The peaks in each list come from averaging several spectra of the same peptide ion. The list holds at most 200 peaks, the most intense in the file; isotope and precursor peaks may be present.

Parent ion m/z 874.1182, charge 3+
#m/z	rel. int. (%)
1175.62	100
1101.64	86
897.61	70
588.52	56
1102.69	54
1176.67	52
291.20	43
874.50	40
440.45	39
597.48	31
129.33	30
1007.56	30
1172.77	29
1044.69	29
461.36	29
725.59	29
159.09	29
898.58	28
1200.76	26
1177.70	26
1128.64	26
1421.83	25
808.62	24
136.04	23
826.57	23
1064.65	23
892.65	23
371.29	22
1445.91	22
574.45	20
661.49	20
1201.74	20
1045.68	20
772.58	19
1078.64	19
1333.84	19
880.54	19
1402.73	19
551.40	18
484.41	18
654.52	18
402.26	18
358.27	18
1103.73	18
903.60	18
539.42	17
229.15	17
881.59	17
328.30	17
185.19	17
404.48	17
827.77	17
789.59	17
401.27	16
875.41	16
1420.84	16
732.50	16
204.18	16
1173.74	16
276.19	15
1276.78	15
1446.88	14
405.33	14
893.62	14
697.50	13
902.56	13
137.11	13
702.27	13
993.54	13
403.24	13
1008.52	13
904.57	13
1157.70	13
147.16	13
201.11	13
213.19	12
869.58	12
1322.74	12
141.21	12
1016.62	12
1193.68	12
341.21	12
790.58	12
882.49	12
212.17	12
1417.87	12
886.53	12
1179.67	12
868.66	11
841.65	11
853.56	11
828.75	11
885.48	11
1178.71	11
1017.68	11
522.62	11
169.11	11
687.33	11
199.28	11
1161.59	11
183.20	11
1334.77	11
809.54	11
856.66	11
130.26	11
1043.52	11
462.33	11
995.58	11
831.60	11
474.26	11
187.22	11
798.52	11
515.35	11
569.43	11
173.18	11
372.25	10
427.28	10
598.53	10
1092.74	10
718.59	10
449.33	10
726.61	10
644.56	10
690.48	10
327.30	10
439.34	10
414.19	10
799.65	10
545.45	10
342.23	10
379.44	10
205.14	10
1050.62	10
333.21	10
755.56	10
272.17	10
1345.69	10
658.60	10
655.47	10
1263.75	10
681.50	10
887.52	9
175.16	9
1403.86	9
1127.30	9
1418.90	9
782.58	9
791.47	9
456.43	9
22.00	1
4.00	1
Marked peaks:
* 147.16 = y1+ +K
* 204.18 = y2+ +G
* 291.20 = y3+ +S
* 461.36 = y5+ +GI
* 574.45 = y6+ +L
* 661.49 = y7+ +S
* 732.50 = y8+ +A
* 892.65 = y9+ +C[Carbamidomethyl]
* 1007.56 = y10+ +D
* 1078.64 = y11+ +A
* 1175.62 = y12+ +P
* 588.52 = y12++
* 1276.78 = y13+ +T
* 1420.84 = y15+ +SG
* 371.29 = b3+ +RVD
* 484.41 = b4+ +I
* 597.48 = b5+ +I
* 654.52 = b6+ +G
* 725.59 = b7+ +A
* 826.57 = b8+ +T
* 897.61 = b9+ +A
* 1044.69 = b10+ +F
* 1101.64 = b11+ +G
* 551.40 = b11++
* 1200.76 = b12+ +V
* 644.56 = b13++ +S
* 1445.91 = b15+ +GT
* 187.22 = y2-NH3+
* 880.54 = b9-NH3+
* 462.33 = y5+ isotope
* 598.53 = b5+ isotope
* 655.47 = b6+ isotope
* 726.61 = b7+ isotope
* 893.62 = y9+ isotope
* 898.58 = b9+ isotope
* 1008.52 = y10+ isotope
* 1045.68 = b10+ isotope
* 1102.69 = b11+ isotope
* 1176.67 = y12+ isotope
* 1201.74 = b12+ isotope
* 1446.88 = b15+ isotope
Likeliest peptide: RVDIIGATAFGVSGTPADC[Carbamidomethyl]ASLGISGK
Estimated confidence: secure
Modified residues: carbamidomethylation on C19 | Elemental formula: C112H186N32O38S | Monoisotopic mass: 2619.3327 Da | Share of listed intensity explained: 42%

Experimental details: Sample species: Zea mays. Fragmentation technique: HCD. Low-resolution MS/MS; allow 0.5 m/z on fragment masses.